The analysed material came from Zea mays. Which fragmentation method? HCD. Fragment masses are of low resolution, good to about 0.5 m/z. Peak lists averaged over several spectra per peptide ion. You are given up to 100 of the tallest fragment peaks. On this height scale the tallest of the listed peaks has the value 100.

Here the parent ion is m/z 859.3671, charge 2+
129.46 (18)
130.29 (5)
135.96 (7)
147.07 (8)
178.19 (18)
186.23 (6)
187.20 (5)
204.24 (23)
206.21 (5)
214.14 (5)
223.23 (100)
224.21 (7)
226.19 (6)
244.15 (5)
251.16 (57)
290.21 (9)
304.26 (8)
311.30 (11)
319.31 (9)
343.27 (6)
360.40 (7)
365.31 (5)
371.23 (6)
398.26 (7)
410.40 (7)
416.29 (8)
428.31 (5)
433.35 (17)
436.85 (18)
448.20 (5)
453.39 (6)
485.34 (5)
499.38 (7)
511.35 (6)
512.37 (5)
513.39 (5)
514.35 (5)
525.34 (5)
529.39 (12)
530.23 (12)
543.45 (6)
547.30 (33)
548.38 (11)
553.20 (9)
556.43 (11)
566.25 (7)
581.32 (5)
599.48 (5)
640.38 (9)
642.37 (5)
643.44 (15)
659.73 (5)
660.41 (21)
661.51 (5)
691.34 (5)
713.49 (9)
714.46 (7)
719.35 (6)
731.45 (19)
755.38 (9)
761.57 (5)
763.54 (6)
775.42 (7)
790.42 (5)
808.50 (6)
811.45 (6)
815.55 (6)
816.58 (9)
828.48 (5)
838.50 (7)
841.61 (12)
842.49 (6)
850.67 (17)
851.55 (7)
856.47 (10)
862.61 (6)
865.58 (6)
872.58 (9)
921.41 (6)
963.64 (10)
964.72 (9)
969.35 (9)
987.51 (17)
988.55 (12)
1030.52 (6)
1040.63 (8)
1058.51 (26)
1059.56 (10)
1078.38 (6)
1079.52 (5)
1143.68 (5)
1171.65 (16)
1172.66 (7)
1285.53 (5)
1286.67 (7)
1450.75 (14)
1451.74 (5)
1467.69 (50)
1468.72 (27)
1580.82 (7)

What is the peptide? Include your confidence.
HIGGC[Carbamidomethyl]DDTMALNNDGK, probability 0.99

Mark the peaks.
147.07  y1+
186.23  y2-H2O+
204.24  y2+
223.23  a2+
251.16  b2+
290.21  b3-H2O+
319.31  y3+
365.31  b4+
416.29  y4-NH3+
433.35  y4+
525.34  b5+
529.39  y5-H2O+
547.30  y5+
548.38  y5+ isotope
640.38  b6+
642.37  y6-H2O+
643.44  y6-NH3+ or b12++
660.41  y6+
661.51  y6+ isotope
713.49  y7-H2O+
731.45  y7+
755.38  b7+
838.50  b8-H2O+
850.67  precursor-H2O++
856.47  b8+
862.61  y8+
963.64  y9+
987.51  b9+
988.55  b9+ isotope
1030.52  a10+
1040.63  b10-H2O+
1058.51  b10+
1059.56  b10+ isotope
1171.65  b11+
1172.66  b11+ isotope
1285.53  b12+
1467.69  y14+
1468.72  y14+ isotope
1580.82  y15+

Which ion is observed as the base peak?
m/z: 223.23 | Ion: a2+ | Description: the first 2 residues (HI), charge 1+, minus CO

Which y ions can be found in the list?
y1, y2, y3, y4, y5, y6, y7, y8, y9, y14 and y15.

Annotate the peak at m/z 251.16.
m/z 251.16 corresponds to b2+, i.e. the first 2 residues (HI), charge 1+.